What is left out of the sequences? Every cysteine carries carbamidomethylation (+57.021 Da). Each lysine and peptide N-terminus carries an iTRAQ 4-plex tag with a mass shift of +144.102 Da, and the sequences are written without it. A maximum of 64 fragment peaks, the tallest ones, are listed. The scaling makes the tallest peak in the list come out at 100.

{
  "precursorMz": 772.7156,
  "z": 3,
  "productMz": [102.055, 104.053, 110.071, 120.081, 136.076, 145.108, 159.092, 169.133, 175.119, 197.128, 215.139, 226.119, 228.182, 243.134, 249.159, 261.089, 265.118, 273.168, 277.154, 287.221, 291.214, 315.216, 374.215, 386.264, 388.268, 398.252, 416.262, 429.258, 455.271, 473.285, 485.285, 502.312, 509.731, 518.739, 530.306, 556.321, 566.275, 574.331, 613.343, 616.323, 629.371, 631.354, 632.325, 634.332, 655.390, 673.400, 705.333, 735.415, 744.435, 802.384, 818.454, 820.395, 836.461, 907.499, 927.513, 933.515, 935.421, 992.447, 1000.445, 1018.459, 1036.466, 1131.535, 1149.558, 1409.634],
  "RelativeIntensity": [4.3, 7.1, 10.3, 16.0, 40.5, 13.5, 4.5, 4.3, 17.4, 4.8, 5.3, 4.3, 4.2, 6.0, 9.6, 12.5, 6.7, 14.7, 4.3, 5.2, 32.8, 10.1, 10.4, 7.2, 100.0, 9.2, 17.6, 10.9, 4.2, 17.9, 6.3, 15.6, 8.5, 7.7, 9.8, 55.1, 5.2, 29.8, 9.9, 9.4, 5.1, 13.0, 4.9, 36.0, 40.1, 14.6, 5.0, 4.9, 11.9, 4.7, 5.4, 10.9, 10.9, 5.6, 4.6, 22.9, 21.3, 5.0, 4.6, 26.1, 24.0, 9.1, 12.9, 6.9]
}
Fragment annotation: imm E (102.055); imm M (104.053); imm Y (136.076); intact tag (145.108); imm W (159.092); int IT-H2O (197.128); int IT (215.139); int LE (243.134); int YL-CO (249.159); int ME (261.089); int YL (277.154); a2+ (287.221); y1+ (291.214); b2+ (315.216); y2+ (388.268); b3-H2O+ (398.252); b3+ (416.262); y3-NH3+ (485.285); y3+ (502.312); y4-H2O+ (613.343); b4-H2O+ (616.323); y4+ (631.354); y9-NH3++ (632.325); b4+ (634.332); y5+ (744.435); b6-H2O+ (802.384); b6+ (820.395); y6+ (907.499); b7+ (935.421); y15-H2O++ (992.447); b8-H2O+ (1018.459); b8+ (1036.466); b9-H2O+ (1131.535); b9+ (1149.558); b11+ (1409.634)
Possible sequences:
* GITW(diox)GEDTLMEYLENPK [90%]
Elemental formula: C97[13C]6H158N22[15N]2O34S; Theoretical neutral mass: 2315.1235 Da; Precursor error: +0.6 ppm; Share of listed intensity explained: 59%; Bonds covered: 13 of 16; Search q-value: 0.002; Protein's organism: Mus musculus; Precursor neutral mass: 2315.125 Da; Residues the ladder does not order: G1-I2, G5-E6, M10-E11

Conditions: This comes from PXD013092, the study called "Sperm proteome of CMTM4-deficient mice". Sample species: Mus musculus. Sample conditions: material: sperm; itraq mix: Cmtm4 knockout and wild type. Enzyme: trypsin. Tandem mass spectra were obtained on Q Exactive.